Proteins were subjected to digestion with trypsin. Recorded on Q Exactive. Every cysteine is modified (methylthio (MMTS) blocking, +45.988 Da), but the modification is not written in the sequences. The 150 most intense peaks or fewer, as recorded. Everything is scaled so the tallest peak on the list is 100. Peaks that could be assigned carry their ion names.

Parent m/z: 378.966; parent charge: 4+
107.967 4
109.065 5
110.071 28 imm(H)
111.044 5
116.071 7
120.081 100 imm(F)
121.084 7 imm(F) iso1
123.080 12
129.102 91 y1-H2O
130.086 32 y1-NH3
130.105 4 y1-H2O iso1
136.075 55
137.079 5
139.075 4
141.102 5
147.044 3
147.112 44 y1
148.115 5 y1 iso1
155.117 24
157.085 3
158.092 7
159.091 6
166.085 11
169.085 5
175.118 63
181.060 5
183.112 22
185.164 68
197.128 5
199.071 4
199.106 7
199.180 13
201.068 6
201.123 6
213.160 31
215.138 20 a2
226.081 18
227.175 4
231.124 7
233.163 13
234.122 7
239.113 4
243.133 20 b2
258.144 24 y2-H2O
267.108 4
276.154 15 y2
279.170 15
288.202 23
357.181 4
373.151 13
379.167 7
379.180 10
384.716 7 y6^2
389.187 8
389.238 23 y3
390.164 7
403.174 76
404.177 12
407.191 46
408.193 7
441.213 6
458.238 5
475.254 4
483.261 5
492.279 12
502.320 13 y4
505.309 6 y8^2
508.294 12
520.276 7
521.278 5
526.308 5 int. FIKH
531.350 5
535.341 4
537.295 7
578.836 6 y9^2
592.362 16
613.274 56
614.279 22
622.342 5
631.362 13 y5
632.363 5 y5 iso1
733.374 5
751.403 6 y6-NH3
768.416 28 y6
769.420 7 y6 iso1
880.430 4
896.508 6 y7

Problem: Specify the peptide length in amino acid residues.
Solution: Residue count: 12.

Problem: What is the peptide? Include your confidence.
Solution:
- IENFIKHEILEK	almost certain, 99%

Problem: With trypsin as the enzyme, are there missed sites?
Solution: After K6; 1 in total.

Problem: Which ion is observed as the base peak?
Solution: The ion imm(F) gives the peak at m/z 120.081; it corresponds to the immonium ion of phenylalanine.

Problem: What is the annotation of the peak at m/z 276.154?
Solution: Ion: y2. m/z: 276.154. Corresponds to the last 2 residues (EK), charge 1+.